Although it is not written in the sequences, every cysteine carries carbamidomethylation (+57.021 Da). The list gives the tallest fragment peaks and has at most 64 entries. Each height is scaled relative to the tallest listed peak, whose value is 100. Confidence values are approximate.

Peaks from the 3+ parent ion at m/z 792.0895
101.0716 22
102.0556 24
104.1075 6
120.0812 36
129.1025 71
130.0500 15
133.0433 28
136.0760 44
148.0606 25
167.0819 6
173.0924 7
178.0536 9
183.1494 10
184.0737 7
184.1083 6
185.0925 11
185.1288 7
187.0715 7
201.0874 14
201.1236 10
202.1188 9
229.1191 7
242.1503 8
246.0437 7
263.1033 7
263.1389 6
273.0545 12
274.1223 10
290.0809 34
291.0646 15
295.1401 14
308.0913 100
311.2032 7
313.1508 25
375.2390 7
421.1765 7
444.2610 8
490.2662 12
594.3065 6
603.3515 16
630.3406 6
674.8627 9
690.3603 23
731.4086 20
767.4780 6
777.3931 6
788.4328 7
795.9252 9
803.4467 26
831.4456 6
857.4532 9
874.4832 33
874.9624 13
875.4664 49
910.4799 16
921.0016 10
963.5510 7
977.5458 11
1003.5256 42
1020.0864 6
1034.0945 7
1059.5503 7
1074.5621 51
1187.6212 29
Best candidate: KVFDIQGSPSQIAEAIRLICE 0.99
Chemical formula: C104H172N28O33S
Matched intensity: 72%
Bonds covered: 17 of 20
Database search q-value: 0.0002
Measured neutral mass: 2373.247 Da
Explained peaks: 148.0606 = y1+, 308.0913 = y2+, 421.1765 = y3+, 690.3603 = y5+, 803.4467 = y6+, 874.4832 = y7+, 1003.5256 = y8+, 1074.5621 = y9+, 375.2390 = b3+, 490.2662 = b4+, 603.3515 = b5+, 731.4086 = b6+, 788.4328 = b7+, 875.4664 = b8+, 1059.5503 = b10+, 594.3065 = b11++, 921.0016 = b17++, 977.5458 = b18++, 1034.0945 = b19++, 130.0500 = y1-H2O+, 290.0809 = y2-H2O+, 857.4532 = b8-H2O+, 1187.6212 = p++, 167.0819 = internal SP-H2O, 173.0924 = internal AE-CO, 185.0925 = internal SP, 185.1288 = internal IA, 201.0874 = internal AE, 201.1236 = internal DI-CO, 229.1191 = internal DI, 242.1503 = internal IQ, 263.1033 = internal FD, 274.1223 = internal IC, 295.1401 = internal PSQ-H2O, 313.1508 = internal PSQ, 101.0716 = immonium Q, 102.0556 = immonium E, 120.0812 = immonium F, 133.0433 = immonium C(cam)

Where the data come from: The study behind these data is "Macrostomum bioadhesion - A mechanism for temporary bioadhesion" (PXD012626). The sample material stems from Macrostomum lignano. Recorded for this sample: strain: DV1; material: tail tissue; extract: deglycosylated. Peptides were produced with Lys-N as the protease. MS2 spectra: HCD, acquired on Q Exactive.